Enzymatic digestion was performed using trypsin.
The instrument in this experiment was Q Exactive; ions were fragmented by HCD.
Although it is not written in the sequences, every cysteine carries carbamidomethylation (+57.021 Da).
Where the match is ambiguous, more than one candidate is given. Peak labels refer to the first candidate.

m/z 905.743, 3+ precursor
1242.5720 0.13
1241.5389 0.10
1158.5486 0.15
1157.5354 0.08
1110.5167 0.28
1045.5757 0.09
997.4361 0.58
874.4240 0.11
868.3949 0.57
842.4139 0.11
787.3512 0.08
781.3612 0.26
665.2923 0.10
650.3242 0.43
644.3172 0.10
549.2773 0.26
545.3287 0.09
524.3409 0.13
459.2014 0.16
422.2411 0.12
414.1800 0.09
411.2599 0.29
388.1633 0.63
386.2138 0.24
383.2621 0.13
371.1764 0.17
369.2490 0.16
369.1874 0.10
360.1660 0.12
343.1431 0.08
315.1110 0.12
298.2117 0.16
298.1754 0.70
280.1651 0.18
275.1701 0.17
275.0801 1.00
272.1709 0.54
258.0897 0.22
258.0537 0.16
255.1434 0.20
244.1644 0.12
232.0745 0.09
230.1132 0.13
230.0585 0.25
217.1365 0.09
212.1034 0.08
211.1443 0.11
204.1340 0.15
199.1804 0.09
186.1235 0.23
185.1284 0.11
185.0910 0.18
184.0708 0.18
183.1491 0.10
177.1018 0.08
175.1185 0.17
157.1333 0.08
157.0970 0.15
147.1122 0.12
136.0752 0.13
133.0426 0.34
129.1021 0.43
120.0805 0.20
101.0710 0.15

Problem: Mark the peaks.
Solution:
175.1185 → y1
272.1709 → y2
386.2138 → y3
549.2773 → y4
650.3242 → y5
781.3612 → y6
868.3949 → y7
997.4361 → y8
1110.5167 → y9
275.0801 → b2
388.1633 → b3
459.2014 → b4
644.3172 → b6
255.1434 → y2-NH3
369.1874 → y3-NH3
258.0537 → b2-NH3
665.2923 → b12-NH3^2
133.0426 → a1
360.1660 → a3
157.1333 → int LA-CO
185.1284 → int LA
186.1235 → int GK
212.1034 → int NP
230.1132 → int TQ
232.0745 → int CA
258.0897 → int PC
371.1764 → int PCI
101.0710 → immonium Q
136.0752 → immonium Y

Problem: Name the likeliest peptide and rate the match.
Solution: CNLAGKPCICATQMLESMTYNPR (confident, 99%)

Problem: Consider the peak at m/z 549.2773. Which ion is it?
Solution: m/z 549.2773 represents y4, namely the last 4 residues (YNPR), charge 1+.

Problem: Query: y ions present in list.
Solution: y1, y2, y3, y4, y5, y6, y7, y8 and y9.